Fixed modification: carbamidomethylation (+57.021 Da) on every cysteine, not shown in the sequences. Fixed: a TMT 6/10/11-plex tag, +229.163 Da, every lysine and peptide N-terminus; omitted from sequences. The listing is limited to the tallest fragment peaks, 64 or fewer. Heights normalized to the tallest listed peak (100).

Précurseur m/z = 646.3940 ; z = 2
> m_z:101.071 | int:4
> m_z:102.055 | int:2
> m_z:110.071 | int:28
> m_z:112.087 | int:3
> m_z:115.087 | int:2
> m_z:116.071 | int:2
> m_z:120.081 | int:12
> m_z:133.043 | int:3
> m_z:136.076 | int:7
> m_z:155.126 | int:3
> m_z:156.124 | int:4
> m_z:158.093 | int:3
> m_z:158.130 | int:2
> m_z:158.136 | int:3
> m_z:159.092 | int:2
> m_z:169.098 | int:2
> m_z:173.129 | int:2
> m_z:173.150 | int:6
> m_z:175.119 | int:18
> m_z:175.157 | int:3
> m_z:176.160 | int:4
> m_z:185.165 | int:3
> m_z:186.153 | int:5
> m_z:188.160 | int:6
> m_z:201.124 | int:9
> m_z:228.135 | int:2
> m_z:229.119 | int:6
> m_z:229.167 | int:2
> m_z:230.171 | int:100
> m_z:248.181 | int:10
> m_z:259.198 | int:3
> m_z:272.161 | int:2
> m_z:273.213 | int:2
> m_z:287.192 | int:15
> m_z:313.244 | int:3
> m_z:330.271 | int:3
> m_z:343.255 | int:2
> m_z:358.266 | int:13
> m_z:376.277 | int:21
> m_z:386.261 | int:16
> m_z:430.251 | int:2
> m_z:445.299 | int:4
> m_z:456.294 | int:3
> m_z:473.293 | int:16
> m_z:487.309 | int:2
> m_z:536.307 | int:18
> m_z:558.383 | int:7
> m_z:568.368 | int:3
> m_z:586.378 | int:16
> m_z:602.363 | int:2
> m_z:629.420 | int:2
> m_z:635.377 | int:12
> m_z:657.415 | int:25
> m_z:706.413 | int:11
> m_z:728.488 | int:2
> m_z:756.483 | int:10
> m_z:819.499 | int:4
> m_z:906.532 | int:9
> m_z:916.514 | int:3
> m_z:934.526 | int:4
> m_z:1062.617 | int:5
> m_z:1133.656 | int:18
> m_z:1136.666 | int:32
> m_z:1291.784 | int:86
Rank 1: GVSLAVCK, 0.99
PTMs: only the fixed ones
Chemical formula: C51[13C]8H104N12[15N]2O15S
Theoretical neutral mass: 1290.7735 Da
Intensity explained: 63%
Bond coverage: 7 of 7
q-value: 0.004
Cleavage: one end was not made by the enzyme
Order not fixed by the main ion series: none
Matched peaks:
| m/z | ion |
|---|---|
| 376.277 | y_1 +K |
| 536.307 | y_2 +C |
| 635.377 | y_3 +V |
| 706.413 | y_4 +A |
| 819.499 | y_5 +L |
| 906.532 | y_6 +S |
| 287.192 | b_1 +G |
| 386.261 | b_2 +V |
| 473.293 | b_3 +S |
| 586.378 | b_4 +L |
| 657.415 | b_5 +A |
| 756.483 | b_6 +V |
| 916.514 | b_7 +C |
| 568.368 | b_4-H2O |
| 259.198 | a_1 |
| 358.266 | a_2 |
| 445.299 | a_3 |
| 558.383 | a_4 |
| 629.420 | a_5 |
| 728.488 | a_6 |
| 1291.784 | precursor |
| 272.161 | int SLA |
| 133.043 | imm C(cam) |
| 230.171 | cleaved tag |

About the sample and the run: Species of origin: Homo sapiens. Sample conditions: strain: iPSC line with NKX2-1 GFP and SFTPC tdTomato reporters; material: iPSC-derived alveolar epithelial type 2 cells; genotype: doxycycline-inducible KRAS G12D in AAVS1; extract: whole proteome; tmt mix: doxycycline vs vehicle. The digestion used trypsin. Acquisition was done on Q Exactive HF-X. Note that fragments of known charge are reported as if singly charged.